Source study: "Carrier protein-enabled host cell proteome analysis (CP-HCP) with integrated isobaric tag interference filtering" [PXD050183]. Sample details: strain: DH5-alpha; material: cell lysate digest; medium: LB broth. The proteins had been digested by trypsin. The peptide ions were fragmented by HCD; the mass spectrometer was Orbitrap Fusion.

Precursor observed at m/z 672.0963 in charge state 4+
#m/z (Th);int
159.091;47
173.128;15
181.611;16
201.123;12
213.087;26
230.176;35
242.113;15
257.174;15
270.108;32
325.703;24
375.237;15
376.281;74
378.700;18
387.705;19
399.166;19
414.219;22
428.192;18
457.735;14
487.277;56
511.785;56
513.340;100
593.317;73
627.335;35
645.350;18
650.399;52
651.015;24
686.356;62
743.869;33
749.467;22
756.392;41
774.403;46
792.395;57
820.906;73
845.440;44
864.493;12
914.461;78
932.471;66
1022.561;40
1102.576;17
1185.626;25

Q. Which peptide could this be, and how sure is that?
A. (tmt)-AGEWTASIGPDWYGTDVHHK(tmt)
Estimated probability: 0.99
Alternatives: nothing close

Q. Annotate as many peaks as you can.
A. y2 = 513.340, b7-H2O = 914.461, y1 = 376.281, y8²⁺ = 593.317, y12²⁺ = 820.906, b7 = 932.471, y9²⁺ = 686.356, y11²⁺ = 792.395, y7²⁺ = 511.785, b3 = 487.277, y3 = 650.399, immonium W = 159.091, b5 = 774.403, b6 = 845.440, b5-H2O = 756.392, y7 = 1022.561, y10²⁺ = 743.869, int(GPD) = 270.108, int(PD) = 213.087, y8 = 1185.626, y3²⁺ = 325.703, y4 = 749.467, int(PDW) = 399.166, b9 = 1102.576, y2²⁺ = 257.174, int(SI-CO) = 173.128, y4²⁺ = 375.237, y5 = 864.493, int(SI) = 201.123

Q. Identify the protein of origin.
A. Glyoxylate/hydroxypyruvate reductase B (tkrA, P58220), residues 127 to 146.

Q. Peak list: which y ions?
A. y1, y2, y3, y4, y5, y7, y8, y9, y10, y11 and y12.